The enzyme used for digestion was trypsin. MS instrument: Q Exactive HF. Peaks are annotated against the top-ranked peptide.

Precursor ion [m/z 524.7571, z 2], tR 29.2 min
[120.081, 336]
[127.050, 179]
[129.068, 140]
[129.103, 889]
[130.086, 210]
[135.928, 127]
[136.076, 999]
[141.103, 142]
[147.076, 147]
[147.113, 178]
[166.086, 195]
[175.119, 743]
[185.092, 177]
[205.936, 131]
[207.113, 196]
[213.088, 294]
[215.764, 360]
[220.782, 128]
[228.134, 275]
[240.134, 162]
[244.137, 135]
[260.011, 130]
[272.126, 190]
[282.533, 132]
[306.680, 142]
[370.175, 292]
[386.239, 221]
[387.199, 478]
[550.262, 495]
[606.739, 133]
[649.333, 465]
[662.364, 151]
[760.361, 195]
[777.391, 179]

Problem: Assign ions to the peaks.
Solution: 175.119: y1 +R; 387.199: y3 +PD; 550.262: y4 +Y; 649.333: y5 +V; 777.391: y6 +Q; 272.126: b3 +GDV; 370.175: y3-NH3; 760.361: y6-NH3; 185.092: int. PD-CO; 213.088: int. PD; 228.134: int. VQ; 136.076: Imm-Y

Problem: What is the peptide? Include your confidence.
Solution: GDVQVYPDR
Certainty: 0.99

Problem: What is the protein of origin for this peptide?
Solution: Elongation factor 2 (IFM46972_04705, A0A8H3RXQ3, Aspergillus udagawae), residues 259 to 267 (shared; other genes: 4).